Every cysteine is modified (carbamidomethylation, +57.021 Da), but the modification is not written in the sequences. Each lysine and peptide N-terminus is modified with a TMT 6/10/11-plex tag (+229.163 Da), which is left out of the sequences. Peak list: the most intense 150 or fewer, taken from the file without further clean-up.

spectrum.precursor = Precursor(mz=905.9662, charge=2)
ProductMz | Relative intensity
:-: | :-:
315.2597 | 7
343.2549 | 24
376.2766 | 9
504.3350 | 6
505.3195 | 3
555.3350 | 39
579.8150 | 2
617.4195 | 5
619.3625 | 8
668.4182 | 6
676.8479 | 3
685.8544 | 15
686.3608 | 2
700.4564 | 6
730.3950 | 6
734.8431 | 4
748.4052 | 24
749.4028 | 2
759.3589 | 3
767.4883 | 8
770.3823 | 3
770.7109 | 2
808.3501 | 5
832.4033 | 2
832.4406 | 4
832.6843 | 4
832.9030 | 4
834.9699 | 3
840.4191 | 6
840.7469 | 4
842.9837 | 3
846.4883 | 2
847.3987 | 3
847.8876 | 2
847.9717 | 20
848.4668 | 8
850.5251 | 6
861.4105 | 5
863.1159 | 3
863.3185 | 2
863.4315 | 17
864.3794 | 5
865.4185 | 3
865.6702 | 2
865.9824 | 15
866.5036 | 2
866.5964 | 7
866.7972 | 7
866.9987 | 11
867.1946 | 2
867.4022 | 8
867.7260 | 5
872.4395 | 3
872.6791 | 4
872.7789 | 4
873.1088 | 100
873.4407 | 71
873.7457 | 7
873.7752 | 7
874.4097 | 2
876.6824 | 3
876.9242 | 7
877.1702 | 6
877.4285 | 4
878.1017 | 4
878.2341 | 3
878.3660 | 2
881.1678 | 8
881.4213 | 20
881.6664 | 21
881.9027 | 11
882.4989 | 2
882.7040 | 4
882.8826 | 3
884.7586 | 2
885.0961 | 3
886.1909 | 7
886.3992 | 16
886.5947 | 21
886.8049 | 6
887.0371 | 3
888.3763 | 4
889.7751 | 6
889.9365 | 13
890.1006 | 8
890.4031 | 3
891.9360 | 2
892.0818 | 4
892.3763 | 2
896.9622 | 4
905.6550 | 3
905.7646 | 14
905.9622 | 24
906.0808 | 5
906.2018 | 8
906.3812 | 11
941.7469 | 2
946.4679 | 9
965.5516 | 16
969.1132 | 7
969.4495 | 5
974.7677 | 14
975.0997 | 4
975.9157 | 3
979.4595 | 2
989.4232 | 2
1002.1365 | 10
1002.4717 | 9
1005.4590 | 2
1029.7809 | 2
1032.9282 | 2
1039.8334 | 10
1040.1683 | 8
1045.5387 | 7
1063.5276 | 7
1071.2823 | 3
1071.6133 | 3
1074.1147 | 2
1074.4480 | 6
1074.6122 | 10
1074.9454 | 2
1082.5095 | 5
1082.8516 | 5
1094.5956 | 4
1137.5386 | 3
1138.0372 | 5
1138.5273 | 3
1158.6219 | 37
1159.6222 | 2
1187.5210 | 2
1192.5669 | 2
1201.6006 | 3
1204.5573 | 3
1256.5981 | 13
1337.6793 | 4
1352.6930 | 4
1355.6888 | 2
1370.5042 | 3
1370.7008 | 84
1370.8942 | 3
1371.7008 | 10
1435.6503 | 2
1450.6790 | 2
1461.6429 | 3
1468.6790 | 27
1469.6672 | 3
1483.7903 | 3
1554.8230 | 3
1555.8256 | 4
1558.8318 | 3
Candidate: IPDLVT[Phospho]DENEK
Probability correct: 0.99
Also possible: n/a
Mods: phosphorylation on T6
Calculated mass: 1809.9167 Da
Explained intensity: 36%
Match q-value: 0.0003
Source protein: ELM2 domain-containing protein (PF3D7_0108500, Q8I257)
Species: Plasmodium falciparum
Precursor neutral mass: 1809.918 Da
Assignments: 1370.70: y10-H3PO4, 555.34: b3, 1158.62: y8-H3PO4, 1468.68: y10, 343.25: b1, 905.96: p²⁺, 748.41: y4, 863.43: y5, 965.55: b7-H3PO4, 685.85: y10-H3PO4²⁺, 1256.60: y8, 1371.70: y10-H3PO4 13C, 946.47: y6-H3PO4, 376.28: y1, 767.49: b5, 619.36: y3, 315.26: a1, 1063.53: b7, 1045.54: y7-H3PO4, 668.42: b4, 850.53: b6-H3PO4, 730.40: y4-H2O, 1337.68: b10-H3PO4, 1094.60: b8-H3PO4, 896.96: p-H2O²⁺, 734.84: y10²⁺, 505.32: y2, 749.40: y4 13C, 1435.65: b10, 686.36: y10-H3PO4²⁺ 13C, 579.82: y8-H3PO4²⁺, 1192.57: b8, 1450.68: y10-H2O, 1159.62: y8-H3PO4 13C

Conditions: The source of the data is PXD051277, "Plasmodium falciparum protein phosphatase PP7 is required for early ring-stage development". Sample source (organism): Plasmodium falciparum 3D7. Conditions of this sample: strain: 3D7 DiCre PP7-HA:loxP; material: schizonts (saponin-lysed parasite pellet); medium: RPMI 1640 with Albumax II in human erythrocytes; extract: SMOAC phosphopeptide enrichment, basic reversed-phase fractionation; tmt channels: vehicle (DMSO) vs rapamycin-induced PP7 disruption, 5 each; fraction: fraction 4. Digestion of the proteins employed trypsin. Acquisition: CID on Orbitrap Eclipse.